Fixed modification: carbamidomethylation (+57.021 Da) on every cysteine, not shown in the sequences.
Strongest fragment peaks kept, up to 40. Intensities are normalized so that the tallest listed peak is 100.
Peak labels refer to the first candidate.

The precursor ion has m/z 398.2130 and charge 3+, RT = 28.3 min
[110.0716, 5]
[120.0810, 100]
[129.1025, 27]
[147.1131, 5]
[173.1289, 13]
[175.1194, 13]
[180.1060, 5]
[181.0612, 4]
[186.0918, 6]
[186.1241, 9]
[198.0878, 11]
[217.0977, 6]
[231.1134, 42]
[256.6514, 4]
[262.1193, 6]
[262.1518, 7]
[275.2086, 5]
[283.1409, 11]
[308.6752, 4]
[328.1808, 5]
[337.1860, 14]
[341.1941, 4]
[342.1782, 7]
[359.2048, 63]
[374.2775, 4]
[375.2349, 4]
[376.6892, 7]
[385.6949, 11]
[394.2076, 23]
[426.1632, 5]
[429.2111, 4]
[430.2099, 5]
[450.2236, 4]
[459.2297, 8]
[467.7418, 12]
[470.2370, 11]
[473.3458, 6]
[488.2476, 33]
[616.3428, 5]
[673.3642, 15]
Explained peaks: 147.1131 [y1], 275.2086 [y2], 374.2775 [y3], 473.3458 [y4], 375.2349 [y6^2], 129.1025 [y1-18], 426.1632 [b4-18], 120.0810 [imm(F)]
Candidate peptides:
1. QGEEFEVVKK - 99%
Modified residues: none | Matched intensity: 29% | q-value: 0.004 | Residues whose order the peaks leave open: Q1-E4, F5-E6

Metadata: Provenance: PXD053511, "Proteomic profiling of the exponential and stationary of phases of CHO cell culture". This sample is of Cricetulus griseus origin. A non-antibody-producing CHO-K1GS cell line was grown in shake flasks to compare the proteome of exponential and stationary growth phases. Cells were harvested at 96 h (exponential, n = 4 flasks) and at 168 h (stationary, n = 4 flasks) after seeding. Sample conditions: strain: CHO-K1GS (non-antibody producing); material: cell pellet; medium: CD FortiCHO with 4 mM L-glutamine; treatment: cycloheximide before harvest; dose: 100 µg/ml for 5 min; time: 96 h (exponential phase). The digestion used trypsin. The instrument was Orbitrap Eclipse, and the fragmentation method was HCD.